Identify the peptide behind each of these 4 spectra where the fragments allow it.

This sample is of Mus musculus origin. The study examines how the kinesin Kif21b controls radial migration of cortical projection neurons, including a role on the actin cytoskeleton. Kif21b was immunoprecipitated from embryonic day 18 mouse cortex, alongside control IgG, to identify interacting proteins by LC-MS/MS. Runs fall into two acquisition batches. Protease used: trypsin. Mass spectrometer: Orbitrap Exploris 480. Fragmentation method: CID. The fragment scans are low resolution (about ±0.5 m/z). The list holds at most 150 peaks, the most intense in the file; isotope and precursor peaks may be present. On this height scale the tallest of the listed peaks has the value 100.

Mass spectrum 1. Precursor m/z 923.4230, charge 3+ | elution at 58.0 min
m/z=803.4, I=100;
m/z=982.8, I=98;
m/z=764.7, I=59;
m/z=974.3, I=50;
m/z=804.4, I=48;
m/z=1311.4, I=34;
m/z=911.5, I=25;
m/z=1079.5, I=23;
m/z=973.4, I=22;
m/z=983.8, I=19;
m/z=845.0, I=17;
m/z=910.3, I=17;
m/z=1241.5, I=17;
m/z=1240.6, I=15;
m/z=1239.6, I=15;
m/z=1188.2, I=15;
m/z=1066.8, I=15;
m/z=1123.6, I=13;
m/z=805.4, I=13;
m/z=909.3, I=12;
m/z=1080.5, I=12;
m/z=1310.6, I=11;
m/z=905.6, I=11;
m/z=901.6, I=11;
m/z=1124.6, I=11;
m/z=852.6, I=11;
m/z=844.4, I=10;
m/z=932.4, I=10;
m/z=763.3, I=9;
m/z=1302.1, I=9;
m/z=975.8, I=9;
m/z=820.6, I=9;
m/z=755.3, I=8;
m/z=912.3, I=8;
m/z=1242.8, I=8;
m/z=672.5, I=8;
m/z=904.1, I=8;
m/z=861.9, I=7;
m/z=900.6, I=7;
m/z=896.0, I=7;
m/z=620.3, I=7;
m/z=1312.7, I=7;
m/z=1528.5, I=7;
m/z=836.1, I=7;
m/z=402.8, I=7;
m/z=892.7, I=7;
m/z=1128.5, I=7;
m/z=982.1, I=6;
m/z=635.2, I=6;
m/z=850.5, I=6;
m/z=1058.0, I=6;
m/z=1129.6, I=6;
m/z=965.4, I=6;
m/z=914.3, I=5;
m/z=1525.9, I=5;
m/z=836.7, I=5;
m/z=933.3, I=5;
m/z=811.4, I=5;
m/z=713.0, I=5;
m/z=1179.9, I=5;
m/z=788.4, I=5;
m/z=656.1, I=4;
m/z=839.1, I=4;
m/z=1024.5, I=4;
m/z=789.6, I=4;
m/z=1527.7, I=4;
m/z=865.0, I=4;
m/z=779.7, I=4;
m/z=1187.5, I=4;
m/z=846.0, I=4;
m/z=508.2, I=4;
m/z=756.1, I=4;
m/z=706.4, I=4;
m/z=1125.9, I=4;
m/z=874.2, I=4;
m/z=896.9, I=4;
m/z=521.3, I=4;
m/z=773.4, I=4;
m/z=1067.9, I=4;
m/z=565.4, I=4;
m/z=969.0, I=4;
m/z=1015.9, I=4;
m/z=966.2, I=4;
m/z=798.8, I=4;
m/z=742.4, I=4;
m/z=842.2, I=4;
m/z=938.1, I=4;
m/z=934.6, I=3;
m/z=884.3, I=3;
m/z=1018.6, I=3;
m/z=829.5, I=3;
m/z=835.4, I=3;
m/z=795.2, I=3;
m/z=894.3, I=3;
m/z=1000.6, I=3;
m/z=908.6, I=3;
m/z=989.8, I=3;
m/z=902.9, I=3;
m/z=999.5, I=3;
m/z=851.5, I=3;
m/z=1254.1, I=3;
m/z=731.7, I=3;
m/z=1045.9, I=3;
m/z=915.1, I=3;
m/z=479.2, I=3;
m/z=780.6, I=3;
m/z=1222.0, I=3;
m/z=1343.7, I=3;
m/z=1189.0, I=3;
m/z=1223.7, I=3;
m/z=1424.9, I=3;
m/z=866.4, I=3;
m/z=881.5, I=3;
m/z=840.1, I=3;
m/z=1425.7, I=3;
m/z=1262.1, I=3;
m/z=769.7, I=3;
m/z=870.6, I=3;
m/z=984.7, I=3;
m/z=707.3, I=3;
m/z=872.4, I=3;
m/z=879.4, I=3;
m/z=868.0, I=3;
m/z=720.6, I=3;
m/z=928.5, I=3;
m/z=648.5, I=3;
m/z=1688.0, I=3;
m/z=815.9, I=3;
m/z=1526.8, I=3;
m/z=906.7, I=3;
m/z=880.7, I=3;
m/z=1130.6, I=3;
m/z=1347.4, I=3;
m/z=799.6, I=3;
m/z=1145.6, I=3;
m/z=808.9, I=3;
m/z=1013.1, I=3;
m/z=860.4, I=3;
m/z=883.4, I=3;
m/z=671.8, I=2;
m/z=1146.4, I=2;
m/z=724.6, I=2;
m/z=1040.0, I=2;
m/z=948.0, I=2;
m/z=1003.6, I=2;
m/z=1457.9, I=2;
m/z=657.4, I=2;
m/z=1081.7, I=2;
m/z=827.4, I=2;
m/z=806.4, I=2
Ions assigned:
521.3 y4
635.2 y5
706.4 y6
763.3 y13^2
764.7 b14^2
803.4 y7
804.4 y7 13C
845.0 b15^2
909.3 b16-18^2
911.5 b8-18 or y16-17^2
932.4 y8
933.3 y8 13C
974.3 b17-18^2 or b17-17^2
982.8 b17^2
1066.8 b19^2
1079.5 y9
1080.5 y9 13C
1188.2 b21^2
1239.6 y10
1302.1 b23-18^2
1310.6 y11
1311.4 b23^2
1343.7 b12
Possible sequences:
1. AYHEQ(deam)LSVAEITNAC(cam)FEPANQM(ox)VK as its M+1 isotope, 0.90

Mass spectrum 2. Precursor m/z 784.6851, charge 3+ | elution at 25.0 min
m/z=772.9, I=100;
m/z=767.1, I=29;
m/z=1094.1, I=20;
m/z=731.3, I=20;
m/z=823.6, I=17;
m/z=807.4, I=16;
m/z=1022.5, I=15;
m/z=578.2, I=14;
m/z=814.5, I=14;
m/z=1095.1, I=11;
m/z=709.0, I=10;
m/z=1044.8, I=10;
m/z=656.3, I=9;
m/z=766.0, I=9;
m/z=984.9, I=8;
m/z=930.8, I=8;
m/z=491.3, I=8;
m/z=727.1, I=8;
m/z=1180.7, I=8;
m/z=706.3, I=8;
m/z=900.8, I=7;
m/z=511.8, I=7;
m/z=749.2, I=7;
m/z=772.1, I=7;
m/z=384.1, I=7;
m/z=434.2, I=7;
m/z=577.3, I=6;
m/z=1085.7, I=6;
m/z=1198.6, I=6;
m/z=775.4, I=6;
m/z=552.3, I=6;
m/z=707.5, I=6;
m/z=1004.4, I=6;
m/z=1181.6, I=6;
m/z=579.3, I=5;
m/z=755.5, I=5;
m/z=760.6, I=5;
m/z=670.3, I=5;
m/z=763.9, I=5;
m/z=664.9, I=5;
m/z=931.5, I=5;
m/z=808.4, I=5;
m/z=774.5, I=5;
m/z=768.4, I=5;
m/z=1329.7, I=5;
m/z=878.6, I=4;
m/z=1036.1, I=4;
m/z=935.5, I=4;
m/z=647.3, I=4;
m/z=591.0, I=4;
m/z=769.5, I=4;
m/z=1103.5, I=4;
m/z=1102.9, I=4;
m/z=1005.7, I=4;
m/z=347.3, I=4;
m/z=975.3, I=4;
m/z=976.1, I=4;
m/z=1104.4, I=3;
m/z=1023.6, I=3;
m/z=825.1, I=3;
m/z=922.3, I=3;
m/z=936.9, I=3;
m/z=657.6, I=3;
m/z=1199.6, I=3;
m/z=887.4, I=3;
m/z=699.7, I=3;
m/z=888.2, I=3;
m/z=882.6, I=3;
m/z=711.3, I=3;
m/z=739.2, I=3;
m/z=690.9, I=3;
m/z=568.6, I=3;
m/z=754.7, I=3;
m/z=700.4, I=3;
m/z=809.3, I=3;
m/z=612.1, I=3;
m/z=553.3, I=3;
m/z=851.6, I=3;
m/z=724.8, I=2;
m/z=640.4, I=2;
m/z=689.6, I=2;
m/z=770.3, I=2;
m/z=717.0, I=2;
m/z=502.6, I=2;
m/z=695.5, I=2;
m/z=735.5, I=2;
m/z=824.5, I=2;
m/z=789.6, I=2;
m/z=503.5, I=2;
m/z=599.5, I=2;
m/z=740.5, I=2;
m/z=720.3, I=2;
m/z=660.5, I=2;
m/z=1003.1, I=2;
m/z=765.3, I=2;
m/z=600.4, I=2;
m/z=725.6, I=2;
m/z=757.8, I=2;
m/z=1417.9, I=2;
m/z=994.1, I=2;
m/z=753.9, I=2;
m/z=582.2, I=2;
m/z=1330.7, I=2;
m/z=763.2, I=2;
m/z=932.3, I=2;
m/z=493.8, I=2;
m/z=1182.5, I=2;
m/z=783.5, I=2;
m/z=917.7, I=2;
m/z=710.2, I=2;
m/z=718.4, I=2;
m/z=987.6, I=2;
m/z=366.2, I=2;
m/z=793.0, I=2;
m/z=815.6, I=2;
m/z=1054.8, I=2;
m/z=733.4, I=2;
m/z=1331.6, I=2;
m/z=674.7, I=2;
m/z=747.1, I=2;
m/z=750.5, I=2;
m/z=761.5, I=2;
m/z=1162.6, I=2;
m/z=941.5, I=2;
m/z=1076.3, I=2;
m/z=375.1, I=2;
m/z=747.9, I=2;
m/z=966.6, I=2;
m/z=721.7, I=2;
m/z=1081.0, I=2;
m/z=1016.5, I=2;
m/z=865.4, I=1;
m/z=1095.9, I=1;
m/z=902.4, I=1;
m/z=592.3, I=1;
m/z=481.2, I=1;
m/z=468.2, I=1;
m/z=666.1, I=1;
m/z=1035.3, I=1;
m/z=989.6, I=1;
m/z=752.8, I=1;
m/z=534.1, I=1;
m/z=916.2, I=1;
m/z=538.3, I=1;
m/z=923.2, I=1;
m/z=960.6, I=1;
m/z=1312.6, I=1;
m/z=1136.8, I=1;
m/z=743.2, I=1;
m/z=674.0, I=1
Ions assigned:
434.2 y4
491.3 y5
552.3 b6
553.3 b6 13C
578.2 y6
579.3 y6 13C
656.3 b15-18^2
706.3 y7
709.0 b16^2
772.9 b17^2
807.4 y8
808.4 y8 13C
814.5 b18-18^2
823.6 b18^2
930.8 b20^2
935.5 y9
1004.4 y10-18
1022.5 y10
1023.6 y10 13C
1094.1 b24-18^2
Possible sequences:
1. APNTPASGAN(deam)GDGSMSQTQSGSTVK as its M+1 isotope, 0.90

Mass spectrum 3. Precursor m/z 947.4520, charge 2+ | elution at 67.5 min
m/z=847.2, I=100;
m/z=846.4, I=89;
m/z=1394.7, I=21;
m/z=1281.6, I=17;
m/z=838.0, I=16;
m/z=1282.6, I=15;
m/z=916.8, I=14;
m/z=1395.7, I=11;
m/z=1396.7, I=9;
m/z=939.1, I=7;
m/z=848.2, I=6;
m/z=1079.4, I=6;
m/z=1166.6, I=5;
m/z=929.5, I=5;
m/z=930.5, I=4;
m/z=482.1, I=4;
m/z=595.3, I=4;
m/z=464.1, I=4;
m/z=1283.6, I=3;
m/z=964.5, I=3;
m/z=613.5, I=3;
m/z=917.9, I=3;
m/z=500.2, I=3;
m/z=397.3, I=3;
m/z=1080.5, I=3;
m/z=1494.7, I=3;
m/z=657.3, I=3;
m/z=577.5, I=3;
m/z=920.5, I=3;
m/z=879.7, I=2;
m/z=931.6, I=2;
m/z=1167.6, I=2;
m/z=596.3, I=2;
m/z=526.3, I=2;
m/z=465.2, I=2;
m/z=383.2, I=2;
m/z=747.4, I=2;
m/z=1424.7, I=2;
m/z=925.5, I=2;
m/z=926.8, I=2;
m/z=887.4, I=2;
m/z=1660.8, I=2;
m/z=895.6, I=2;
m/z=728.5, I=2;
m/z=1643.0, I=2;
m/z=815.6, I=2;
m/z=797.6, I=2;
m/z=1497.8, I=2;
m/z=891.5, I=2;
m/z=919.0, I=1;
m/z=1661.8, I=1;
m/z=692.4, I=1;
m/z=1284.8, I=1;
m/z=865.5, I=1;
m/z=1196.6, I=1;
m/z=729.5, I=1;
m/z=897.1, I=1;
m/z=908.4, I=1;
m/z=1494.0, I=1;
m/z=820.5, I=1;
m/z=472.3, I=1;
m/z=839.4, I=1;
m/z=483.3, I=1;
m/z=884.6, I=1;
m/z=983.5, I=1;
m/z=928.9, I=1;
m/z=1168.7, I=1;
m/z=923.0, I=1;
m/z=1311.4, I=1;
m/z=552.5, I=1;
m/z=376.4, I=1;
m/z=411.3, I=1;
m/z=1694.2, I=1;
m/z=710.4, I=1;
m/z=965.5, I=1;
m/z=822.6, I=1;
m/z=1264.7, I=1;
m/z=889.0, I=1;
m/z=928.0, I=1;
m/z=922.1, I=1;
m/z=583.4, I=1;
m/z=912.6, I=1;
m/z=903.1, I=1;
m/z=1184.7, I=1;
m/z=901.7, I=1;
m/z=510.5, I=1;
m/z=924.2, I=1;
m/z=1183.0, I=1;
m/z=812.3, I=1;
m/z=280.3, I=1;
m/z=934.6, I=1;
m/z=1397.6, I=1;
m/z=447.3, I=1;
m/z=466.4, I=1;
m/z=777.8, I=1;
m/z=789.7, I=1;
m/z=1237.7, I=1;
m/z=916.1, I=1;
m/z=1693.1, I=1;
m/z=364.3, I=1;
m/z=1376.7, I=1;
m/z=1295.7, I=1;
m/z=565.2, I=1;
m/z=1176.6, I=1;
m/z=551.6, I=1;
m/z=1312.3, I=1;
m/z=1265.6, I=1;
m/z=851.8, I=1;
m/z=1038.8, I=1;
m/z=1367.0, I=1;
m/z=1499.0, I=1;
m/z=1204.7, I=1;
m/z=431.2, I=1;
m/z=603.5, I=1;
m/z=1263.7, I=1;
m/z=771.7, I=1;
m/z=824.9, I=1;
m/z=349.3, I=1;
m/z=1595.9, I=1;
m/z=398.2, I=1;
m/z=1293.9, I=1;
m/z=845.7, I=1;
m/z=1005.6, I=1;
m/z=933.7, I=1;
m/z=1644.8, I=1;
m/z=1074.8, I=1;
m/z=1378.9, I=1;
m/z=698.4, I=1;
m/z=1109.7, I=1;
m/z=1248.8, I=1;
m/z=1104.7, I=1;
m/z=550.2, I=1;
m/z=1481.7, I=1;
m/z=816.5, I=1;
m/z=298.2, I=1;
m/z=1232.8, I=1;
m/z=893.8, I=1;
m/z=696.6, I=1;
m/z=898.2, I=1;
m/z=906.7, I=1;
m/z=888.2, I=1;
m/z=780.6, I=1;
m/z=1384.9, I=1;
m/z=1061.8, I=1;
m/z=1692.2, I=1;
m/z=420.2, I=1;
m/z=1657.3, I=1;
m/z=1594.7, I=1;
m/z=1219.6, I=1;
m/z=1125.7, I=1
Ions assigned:
383.2 b4-18
397.3 y3
398.2 y3 13C
500.2 b5
595.3 b6-18
613.5 b6
657.3 y5
930.5 b9
931.6 b9 13C
964.5 y8
965.5 y8 13C
1166.6 y10
1167.6 y10 13C
1281.6 y11
1282.6 y11 13C
1394.7 y12
1395.7 y12 13C
Possible sequences:
1. DTAP(ox)VLDSDGSYFIYSK, 0.70

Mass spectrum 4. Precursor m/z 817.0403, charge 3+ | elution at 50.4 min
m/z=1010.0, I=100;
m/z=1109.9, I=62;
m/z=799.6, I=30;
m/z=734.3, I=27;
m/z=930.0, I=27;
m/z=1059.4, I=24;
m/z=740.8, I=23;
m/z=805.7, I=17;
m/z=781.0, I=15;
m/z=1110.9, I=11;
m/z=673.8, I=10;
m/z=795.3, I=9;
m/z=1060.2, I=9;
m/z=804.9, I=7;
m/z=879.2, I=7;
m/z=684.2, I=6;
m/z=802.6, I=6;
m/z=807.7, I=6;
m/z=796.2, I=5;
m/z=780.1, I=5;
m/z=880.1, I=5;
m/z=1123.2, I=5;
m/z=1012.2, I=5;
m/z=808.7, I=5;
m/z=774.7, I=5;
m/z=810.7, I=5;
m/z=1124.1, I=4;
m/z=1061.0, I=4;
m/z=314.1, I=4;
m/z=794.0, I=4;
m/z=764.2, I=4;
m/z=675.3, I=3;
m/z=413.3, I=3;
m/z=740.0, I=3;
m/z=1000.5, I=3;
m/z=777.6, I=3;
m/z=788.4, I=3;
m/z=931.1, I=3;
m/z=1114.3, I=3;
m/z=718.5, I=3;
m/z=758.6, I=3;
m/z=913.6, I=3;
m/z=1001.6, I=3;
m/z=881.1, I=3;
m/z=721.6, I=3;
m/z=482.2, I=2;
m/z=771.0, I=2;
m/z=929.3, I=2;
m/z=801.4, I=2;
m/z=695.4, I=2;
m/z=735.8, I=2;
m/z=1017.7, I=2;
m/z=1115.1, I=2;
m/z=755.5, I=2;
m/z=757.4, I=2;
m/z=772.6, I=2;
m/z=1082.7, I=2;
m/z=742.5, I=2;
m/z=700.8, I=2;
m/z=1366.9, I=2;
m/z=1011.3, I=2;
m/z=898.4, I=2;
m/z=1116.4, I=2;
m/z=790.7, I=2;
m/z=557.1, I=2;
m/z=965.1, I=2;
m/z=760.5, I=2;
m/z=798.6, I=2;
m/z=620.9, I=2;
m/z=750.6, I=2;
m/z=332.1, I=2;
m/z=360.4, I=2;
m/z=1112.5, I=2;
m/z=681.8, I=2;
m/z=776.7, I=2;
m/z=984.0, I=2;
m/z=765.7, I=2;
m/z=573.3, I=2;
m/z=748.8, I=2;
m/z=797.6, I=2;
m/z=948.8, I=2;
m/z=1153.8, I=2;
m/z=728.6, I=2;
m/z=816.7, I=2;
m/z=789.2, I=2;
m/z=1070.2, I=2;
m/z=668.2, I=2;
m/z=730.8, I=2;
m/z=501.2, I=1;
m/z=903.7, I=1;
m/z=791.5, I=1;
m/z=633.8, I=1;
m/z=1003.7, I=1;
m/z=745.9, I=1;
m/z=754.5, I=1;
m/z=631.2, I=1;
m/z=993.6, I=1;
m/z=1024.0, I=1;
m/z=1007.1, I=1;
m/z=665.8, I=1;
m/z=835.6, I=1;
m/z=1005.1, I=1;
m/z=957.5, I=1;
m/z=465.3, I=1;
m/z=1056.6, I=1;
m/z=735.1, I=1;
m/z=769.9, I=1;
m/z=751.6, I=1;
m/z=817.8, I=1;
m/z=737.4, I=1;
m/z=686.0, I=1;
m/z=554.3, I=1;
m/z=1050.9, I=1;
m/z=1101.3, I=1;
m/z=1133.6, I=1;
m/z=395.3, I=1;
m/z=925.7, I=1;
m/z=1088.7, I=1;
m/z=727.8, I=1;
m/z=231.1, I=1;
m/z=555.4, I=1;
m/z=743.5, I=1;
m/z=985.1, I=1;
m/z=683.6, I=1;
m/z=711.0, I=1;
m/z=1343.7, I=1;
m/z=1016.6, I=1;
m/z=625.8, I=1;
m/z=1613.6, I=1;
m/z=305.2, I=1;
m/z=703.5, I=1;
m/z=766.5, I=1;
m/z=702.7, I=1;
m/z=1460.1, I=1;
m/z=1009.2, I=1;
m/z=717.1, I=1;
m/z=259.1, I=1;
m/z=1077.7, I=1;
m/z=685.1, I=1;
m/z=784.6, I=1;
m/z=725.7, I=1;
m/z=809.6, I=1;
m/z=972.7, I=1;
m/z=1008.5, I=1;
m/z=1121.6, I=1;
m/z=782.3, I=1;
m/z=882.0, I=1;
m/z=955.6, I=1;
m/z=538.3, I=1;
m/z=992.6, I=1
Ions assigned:
314.1 b3-18
413.3 b4-18
673.8 y17^3
740.8 y19^3
805.7 y14^2
898.4 y7
930.0 y16^2
1010.0 y17^2
1059.4 y18^2
1109.9 y19^2
Possible sequences:
1. TETVC(cam)TFQDGALVQ(deam)HQQWDGK, 0.45
2. TETVC(cam)TFQ(deam)DGALVQHQQWDGK, 0.25
3. TETVC(cam)TFQDGALVQHQQ(deam)WDGK, 0.05
4. TETVC(cam)TFQDGALVQHQ(deam)QWDGK, 0.05
Localization is not certain.